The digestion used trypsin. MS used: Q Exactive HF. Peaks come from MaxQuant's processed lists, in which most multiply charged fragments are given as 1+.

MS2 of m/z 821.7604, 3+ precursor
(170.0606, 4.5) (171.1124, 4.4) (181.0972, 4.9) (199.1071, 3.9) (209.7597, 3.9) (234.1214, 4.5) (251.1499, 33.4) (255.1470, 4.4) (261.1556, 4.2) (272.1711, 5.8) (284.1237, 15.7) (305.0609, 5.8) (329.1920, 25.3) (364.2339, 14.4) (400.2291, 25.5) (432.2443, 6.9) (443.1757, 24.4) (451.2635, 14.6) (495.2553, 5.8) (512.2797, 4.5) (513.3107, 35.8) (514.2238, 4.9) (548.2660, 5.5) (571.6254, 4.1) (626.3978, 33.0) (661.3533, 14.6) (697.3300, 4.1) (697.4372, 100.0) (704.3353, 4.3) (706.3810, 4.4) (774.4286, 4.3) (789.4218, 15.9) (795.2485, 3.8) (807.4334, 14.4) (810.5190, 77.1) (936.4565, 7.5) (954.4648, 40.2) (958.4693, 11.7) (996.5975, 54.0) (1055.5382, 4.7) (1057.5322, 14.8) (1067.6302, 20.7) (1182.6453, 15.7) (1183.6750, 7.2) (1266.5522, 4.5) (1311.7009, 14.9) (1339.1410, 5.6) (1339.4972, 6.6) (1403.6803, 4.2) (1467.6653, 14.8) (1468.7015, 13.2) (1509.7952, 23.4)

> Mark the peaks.
PT-CO internal = 171.1124; PT-H2O internal = 181.0972; PT internal = 199.1071; b2 = 251.1499; y2-NH3 = 255.1470; y2 = 272.1711; y3 = 329.1920; b3 = 364.2339; y4 = 400.2291; PTED internal = 443.1757; b4 = 451.2635; y5 = 513.3107; y6 = 626.3978; y7 = 697.4372; b7 = 706.3810; b8-H2O = 789.4218; b8 = 807.4334; y8 = 810.5190; b9-H2O = 936.4565; b9 = 954.4648; y18^2 = 958.4693; y9 = 996.5975; y10 = 1067.6302; y11 = 1182.6453; y12 = 1311.7009; b14-CH4SO = 1403.6803; b14 = 1467.6653; y14 = 1509.7952

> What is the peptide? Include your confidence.
LHLSPSATM(+15.99)PTEDAWLALLAGPR
How sure: 99%

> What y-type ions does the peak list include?
y2, y3, y4, y5, y6, y7, y8, y9, y10, y11, y12, y14 and y18.